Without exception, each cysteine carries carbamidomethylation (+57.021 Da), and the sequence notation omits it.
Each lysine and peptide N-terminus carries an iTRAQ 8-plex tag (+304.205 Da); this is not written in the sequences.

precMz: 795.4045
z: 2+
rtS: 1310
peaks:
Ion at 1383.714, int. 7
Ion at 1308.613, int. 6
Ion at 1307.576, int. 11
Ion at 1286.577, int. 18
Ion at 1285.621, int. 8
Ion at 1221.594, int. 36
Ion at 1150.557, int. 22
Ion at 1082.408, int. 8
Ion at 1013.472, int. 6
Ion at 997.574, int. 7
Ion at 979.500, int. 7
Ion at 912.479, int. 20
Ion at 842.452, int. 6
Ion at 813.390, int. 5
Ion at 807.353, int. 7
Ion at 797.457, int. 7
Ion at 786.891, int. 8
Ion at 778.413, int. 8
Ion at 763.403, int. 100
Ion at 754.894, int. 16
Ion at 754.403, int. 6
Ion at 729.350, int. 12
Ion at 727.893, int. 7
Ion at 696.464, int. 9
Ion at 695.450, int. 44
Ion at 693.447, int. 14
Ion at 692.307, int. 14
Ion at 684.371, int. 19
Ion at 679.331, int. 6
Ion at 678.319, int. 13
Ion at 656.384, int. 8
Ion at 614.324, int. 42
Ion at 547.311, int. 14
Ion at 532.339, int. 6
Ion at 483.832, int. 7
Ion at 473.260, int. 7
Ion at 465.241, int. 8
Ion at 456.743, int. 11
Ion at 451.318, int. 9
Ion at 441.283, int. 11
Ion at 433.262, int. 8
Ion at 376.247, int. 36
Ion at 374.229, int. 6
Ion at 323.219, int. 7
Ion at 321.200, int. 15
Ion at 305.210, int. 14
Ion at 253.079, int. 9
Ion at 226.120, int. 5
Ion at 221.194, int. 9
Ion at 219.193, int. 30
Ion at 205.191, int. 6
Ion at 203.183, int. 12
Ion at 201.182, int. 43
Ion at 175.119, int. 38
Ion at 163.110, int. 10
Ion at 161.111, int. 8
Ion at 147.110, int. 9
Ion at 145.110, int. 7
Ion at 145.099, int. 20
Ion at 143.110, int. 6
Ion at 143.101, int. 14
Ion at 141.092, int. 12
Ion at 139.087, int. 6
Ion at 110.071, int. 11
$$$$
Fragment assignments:
| m/z | ion |
|---|---|
| 175.119 | y1+ +R |
| 678.319 | y5+ |
| 376.247 | b1+ +A |
| 433.262 | b2+ +G |
| 547.311 | b3+ +N |
| 684.371 | b4+ +H |
| 797.457 | b5+ +I |
| 912.479 | b6+ +D |
| 456.743 | b6++ |
| 614.324 | y5-CH4SO+ |
| 729.350 | y6-CH4SO+ |
| 1150.557 | y10-CH4SO+ |
| 763.403 | p-CH4SO++ |
| 786.891 | p-NH3++ |
| 110.071 | imm. H |
| 305.210 | intact tag |
Putative IDs:
1. AGNHIDIM[Oxidation]NER - 99%
Mods: oxidation on M8
Molecular formula: C58[13C]7H108N21[15N]O22S
Calculated mass: 1588.7934 Da
Error: +0.6 ppm
Explained intensity: 41%
Bonds covered: 7 of 10
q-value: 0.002
Neutral mass: 1588.794 Da

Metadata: The sample derives from Penaeus vannamei. Digestion was done with trypsin. Spectra from Q Exactive HF.